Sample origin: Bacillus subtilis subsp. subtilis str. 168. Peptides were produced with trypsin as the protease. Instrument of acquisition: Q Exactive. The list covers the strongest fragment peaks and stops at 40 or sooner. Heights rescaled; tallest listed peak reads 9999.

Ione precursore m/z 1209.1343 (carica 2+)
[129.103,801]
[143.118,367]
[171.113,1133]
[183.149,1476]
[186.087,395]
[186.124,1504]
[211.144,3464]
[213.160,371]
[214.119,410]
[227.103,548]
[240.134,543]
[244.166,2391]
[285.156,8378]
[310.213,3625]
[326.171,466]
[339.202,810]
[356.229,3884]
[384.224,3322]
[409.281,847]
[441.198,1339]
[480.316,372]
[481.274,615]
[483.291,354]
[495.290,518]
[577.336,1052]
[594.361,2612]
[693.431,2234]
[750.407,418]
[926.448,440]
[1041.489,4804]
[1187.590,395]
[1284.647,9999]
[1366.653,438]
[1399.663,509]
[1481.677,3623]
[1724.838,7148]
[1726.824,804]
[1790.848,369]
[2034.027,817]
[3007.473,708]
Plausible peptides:
#1 VANVPIVPEVDPPEELFNVDPK (90%)
Modified residues: none | Intensity explained: 81% | Cleavages seen: 10 of 21 | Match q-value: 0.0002 | Source protein: Putative pyruvate, phosphate dikinase regulatory protein (yqfL, P54470) | Location: 171-192
Assigned peaks: 244.166 y2 +PK, 1187.590 y10, 1284.647 y11 +P, 1399.663 y12 +D, 1724.838 y15 +PEV, 2034.027 y18 +PIV, 171.113 b2 +VA, 285.156 b3 +N, 384.224 b4 +V, 481.274 b5 +P, 594.361 b6 +I, 693.431 b7 +V, 129.103 y1-H2O, 577.336 b6-NH3, 143.118 a2, 356.229 a4, 183.149 int PI-CO, 186.087 int AN, 186.124 int NV-CO, 211.144 int PI, 213.160 int IV, 214.119 int NV, 227.103 int PE, 310.213 int VPI, 326.171 int VPE, 409.281 int VPIV, 441.198 int PEVD